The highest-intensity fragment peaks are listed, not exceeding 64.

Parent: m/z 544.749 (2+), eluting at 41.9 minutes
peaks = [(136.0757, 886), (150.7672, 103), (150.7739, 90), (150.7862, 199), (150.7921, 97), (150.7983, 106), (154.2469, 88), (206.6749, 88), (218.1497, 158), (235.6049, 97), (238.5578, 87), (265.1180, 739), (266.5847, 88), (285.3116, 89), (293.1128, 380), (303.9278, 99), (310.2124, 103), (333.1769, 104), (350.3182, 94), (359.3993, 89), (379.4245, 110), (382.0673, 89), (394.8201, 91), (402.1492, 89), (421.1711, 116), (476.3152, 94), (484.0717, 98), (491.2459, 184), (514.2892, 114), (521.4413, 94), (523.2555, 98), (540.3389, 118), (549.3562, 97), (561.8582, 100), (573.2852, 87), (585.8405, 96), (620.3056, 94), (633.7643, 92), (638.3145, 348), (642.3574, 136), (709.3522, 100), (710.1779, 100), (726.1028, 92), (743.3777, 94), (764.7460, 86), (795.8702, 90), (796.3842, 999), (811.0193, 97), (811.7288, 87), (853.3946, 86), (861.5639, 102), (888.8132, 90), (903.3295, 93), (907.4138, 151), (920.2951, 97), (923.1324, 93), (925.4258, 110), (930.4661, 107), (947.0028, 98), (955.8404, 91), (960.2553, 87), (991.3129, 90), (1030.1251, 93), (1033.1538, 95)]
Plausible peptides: {"YESAFSADAK": 0.99}
Elemental formula: C48H69N11O18; Calculated monoisotopic mass: 1087.4822 Da; Matched intensity: 47%; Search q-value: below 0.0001; Protein: Flagellar associated protein (CHLRE_16g668150v5, A0A2K3CUF3)
Assignments: y2 = 218.1497; y3 = 333.1769; y5 = 491.2459; y6 = 638.3145; y7 = 709.3522; y8 = 796.3842; y9 = 925.4258; b2 = 293.1128; y6-18 = 620.3056; y9-18 = 907.4138; a2 = 265.1180; internal FSAD = 421.1711; Y immonium = 136.0757

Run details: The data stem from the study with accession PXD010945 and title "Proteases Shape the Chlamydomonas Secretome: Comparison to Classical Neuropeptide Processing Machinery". Taxonomy: Chlamydomonas reinhardtii. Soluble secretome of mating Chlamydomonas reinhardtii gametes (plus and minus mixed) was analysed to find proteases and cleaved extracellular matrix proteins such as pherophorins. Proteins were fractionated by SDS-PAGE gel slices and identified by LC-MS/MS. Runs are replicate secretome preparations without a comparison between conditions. Sample conditions: material: soluble secretome of mating gametes; extract: SDS-PAGE gel slice, tryptic digest. Digestion enzyme: trypsin. The data come from Orbitrap Fusion.